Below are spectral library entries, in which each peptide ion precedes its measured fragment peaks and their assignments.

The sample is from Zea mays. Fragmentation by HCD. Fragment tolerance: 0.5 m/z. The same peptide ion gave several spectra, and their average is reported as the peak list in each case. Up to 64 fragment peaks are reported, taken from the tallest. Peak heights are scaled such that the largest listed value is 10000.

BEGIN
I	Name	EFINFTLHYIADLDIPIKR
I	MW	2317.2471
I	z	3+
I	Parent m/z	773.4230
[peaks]
249.1 10000 [a2] / 513.3 10000 [y4] / 626.4 8003 [y5]
1040.5 6646 [y9] / 965.2 6338 [y16 2+] / 120.2 6201 [F immonium]
277.0 5879 [b2] / 231.1 4365 / 741.5 4255 [y6]
1021.9 4199 [y17 2+] / 175.1 3977 [y1] / 1316.7 3921 [y11]
136.1 3662 [Y immonium] / 854.5 3511 [y7] / 1153.6 3455 [y10]
969.5 2827 [y8] / 727.5 2812 [y12 2+] / 1041.6 2673 [y9 isotope]
834.6 2568 [y14 2+] / 129.1 2491 / 514.3 2430 [y4 isotope]
543.3 2399 / 414.2 2383 / 690.4 2354
228.1 2339 / 1317.7 2238 [y11 isotope] / 201.1 2218
443.3 2177 / 970.6 2146 [y8 isotope] / 827.4 2072
499.3 1984 / 627.3 1960 [y5 isotope] / 884.5 1938
257.1 1924 / 908.2 1885 [y15 2+] / 286.1 1831 [y2-NH3]
110.3 1725 / 989.5 1709 / 352.2 1700
273.2 1691 / 301.1 1689 / 185.1 1688
458.2 1683 / 742.4 1667 [y6 isotope] / 313.7 1644 [y5 2+]
885.4 1637 / 776.3 1622 / 496.3 1611 [y4-NH3]
441.2 1604 / 629.3 1593 / 1154.6 1577 [y10 isotope]
956.5 1514 / 452.0 1512 / 1016.5 1512
259.0 1510 [b2-H2O] / 1012.6 1508 [y17-H2O 2+] / 344.2 1481
585.2 1475 / 966.0 1475 / 242.1 1444
728.4 1427 / 974.7 1425 / 183.2 1423
485.3 1418 [y8 2+ or y12 3+]
END
Reliability: 99%

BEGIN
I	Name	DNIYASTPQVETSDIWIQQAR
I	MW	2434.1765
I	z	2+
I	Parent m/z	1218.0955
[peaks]
1670.9 10000 [y14] / 1671.9 8911 [y14 isotope] / 230.1 4465 [b2]
343.2 4424 [b3] / 1346.7 3315 [y11] / 801.6 3049 [y6]
502.3 2969 [y4] / 1347.7 2474 [y11 isotope] / 1673.0 2465
615.5 1989 [y5] / 914.5 1810 [y7] / 1445.8 1780 [y12]
513.4 1583 / 506.2 1548 [b4] / 136.0 1498 [Y immonium]
577.4 1482 [b5] / 835.9 1417 [y14 2+] / 1446.8 1381 [y12 isotope]
325.2 1362 [b3-H2O] / 1116.6 1267 [y9] / 915.5 1191 [y7 isotope]
226.2 1168 / 1858.9 1089 [y16] / 1859.9 1089 [y16 isotope]
560.4 1021 [b5-NH3] / 374.4 991 [y3] / 747.5 988 [b7-H2O]
315.2 963 [a3] / 836.6 952 / 129.4 922
802.6 895 [y6 isotope] / 659.4 869 / 496.3 862
532.3 840 / 489.2 833 [b4-NH3] / 730.4 825
1772.0 820 [y15] / 503.3 801 [y4 isotope] / 1117.7 794 [y9 isotope]
602.4 790 / 175.2 779 [y1] / 454.3 776
765.1 774 / 660.5 760 / 549.3 721 [a5]
464.4 715 / 246.2 711 [y2] / 277.3 687
646.5 682 [b6-H2O] / 488.3 681 [b4-H2O] / 1773.0 679 [y15 isotope]
484.4 673 [y4-H2O] / 507.3 671 [b4 isotope] / 647.5 665
383.3 664 / 478.3 654 [a4] / 1030.7 646
1057.6 643 / 827.7 640 / 426.4 639
1240.8 637 / 485.4 636 / 414.3 632
846.7 630
END
Reliability: 99%

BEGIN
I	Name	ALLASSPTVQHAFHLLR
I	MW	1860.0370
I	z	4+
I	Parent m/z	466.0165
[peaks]
157.1 10000 [y1-H2O or a2] / 660.1 5942 [y11 2+] / 185.1 4675 [b2]
893.6 4568 [y7] / 756.5 3848 [y6] / 1021.6 3445 [y8]
440.4 3228 [y11 3+] / 685.5 2888 [y5] / 538.4 2585 [y4]
502.6 2563 / 611.6 2416 [y10 2+] / 447.5 2373 [y7 2+]
894.6 2086 [y7 isotope] / 747.1 1920 [y13 2+] / 175.1 1805 [y1]
616.5 1746 / 199.2 1677 / 1022.6 1644 [y8 isotope]
703.6 1390 [y12 2+] / 401.4 1333 [y3] / 560.8 1260 [y9 2+]
757.5 1182 [y6 isotope] / 173.1 1125 / 463.5 1088
181.1 1085 / 686.4 1062 [y5 isotope] / 782.6 1057 [y14 2+]
651.1 1016 [y11-H2O 2+] / 561.5 1011 / 503.4 985
298.2 905 [b3] / 288.2 884 [y2] / 269.9 855 [y4 2+]
660.9 837 / 147.1 811 / 129.3 804
228.2 801 / 1120.8 800 [y9] / 426.2 775
158.1 757 / 171.2 737 / 254.2 701
280.3 696 [b3-H2O] / 539.5 693 [y4 isotope] / 159.1 676
731.4 670 / 511.5 650 [y8 2+] / 729.1 645
183.2 604 / 402.3 569 / 1004.7 552 [y8-NH3]
1221.7 541 [y10] / 209.2 525 / 602.6 508 [y10-H2O 2+]
543.5 506 [b6] / 365.2 485 / 1023.7 469
356.2 462 / 186.2 443 / 612.5 441
617.5 437 / 249.1 433 / 227.2 420
748.1 418
END
Reliability: 99%

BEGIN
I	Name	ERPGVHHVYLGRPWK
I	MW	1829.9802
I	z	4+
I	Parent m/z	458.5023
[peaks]
676.5 10000 [b6] / 136.3 7812 [Y immonium] / 511.4 4739 [a5]
539.4 4395 [b5] / 209.4 4363 / 919.6 4233 [y7]
648.5 4177 [a6] / 643.5 3958 [y5] / 407.4 3845 [b7 2+]
386.2 3831 [y9 3+] / 756.6 3823 [y6] / 677.4 3777 [b6 isotope]
393.5 3020 / 237.4 2900 / 920.6 2297 [y7 isotope]
745.5 2277 / 269.3 2242 / 791.5 2209
408.0 2067 / 757.6 1754 [y6 isotope] / 286.3 1685 [b2]
235.4 1638 / 443.0 1550 / 644.5 1532 [y5 isotope]
649.5 1532 / 345.4 1494 / 440.4 1494 [b4]
578.6 1462 [y9 2+] / 129.8 1346 / 130.6 1329
626.5 1301 [y5-NH3] / 538.6 1240 [b9 2+] / 490.5 1234
844.6 1234 / 515.4 1207 / 512.4 1205
382.4 1186 / 510.1 1179 [y8 2+] / 547.4 1167
540.4 1166 [b5 isotope] / 628.5 1157 / 623.5 1149 [b11 2+]
284.3 1138 / 175.3 1131 / 430.4 1106 [y3]
1018.7 1105 [y8] / 249.3 1094 / 315.9 1088
324.9 1051 / 147.4 1036 / 773.5 1030 [y13 2+]
247.3 1024 / 256.3 1012 / 792.5 991
890.6 981 / 491.5 968 / 553.2 956
658.5 952 [b6-H2O] / 746.5 950 / 568.6 890
514.4 880 / 164.3 872 / 232.3 872
516.3 850
END
Reliability: 99%

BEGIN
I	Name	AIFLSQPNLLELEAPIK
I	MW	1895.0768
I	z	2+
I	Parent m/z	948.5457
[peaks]
1236.8 10000 [y11] / 332.3 4553 [b3] / 1237.8 3843 [y11 isotope]
1451.9 2800 [y13] / 185.2 2659 [b2] / 157.2 1808 [a2]
233.2 1738 / 357.3 1681 [y3] / 428.4 1613 [y4]
880.6 1542 / 287.2 1526 / 1347.9 1200 [y12-NH3]
799.6 1196 [y7] / 670.5 1193 [y6] / 878.5 1174
1453.0 1152 [y13 isotope] / 809.6 1078 / 912.6 997 [y8]
325.3 991 / 779.6 945 / 382.3 941
567.4 933 / 879.5 870 / 445.4 818 [b4]
557.4 784 [y5] / 129.5 759 / 401.3 757
417.4 749 [a4] / 330.3 746 / 438.3 735
212.2 729 / 269.3 719 / 243.2 698 [y2-NH3]
529.4 687 / 932.6 687 / 933.5 663
215.2 660 / 532.4 646 [b5] / 1045.7 645
551.4 635 / 348.2 622 / 1364.9 603 [y12]
175.1 601 / 216.2 599 / 780.5 590
1139.9 589 [y10] / 819.6 581 / 136.1 569
183.2 562 / 201.2 559 / 1046.7 551
765.5 533 / 137.8 529 / 781.6 528
1565.1 525 [y14] / 329.3 519 / 767.5 511
147.2 509 [y1] / 680.5 506 / 333.2 505
419.3 500 / 673.8 484 / 549.4 483
1047.7 476
END
Reliability: 99%

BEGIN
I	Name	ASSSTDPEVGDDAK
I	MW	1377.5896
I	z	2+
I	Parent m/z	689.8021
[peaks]
830.3 10000 [y8] / 505.2 3613 [y5] / 831.3 3557 [y8 isotope]
945.4 2048 [y9] / 147.1 1927 [y1] / 604.3 1801 [y6]
129.2 1710 [y1-H2O] / 415.9 1683 [y8 2+] / 506.3 1656 [y5 isotope]
218.1 1542 [y2 or a3] / 603.3 1451 / 613.2 1449
1046.5 1438 [y10] / 1129.5 1414 / 228.1 1364 [b3-H2O]
460.0 1304 / 223.2 1256 / 488.9 1228
483.6 1216 / 251.1 1215 / 513.0 1163
130.1 1154 / 442.0 1128 / 131.1 1116
175.2 1112 / 499.3 1111 / 287.8 1102
1133.5 1102 [y11] / 572.0 1085 / 452.4 1068
515.0 1064 / 614.7 1055 / 540.2 1038
552.1 1025 / 500.6 1010 / 487.3 992
479.7 989 / 475.1 986 / 607.3 980
365.3 937 / 413.0 916 / 574.4 913
476.2 911 / 185.2 904 / 524.9 892
406.5 878 / 398.9 870 / 373.0 867
502.6 864 / 159.1 859 [b2] / 461.0 855
454.4 854 / 355.0 850 / 469.0 845
549.1 836 [b6] / 541.2 832 / 513.9 817
498.2 816 / 617.5 814 / 528.1 814
596.2 812 / 478.3 809 / 681.1 804 [parent-H2O 2+]
550.1 801
END
Reliability: 99%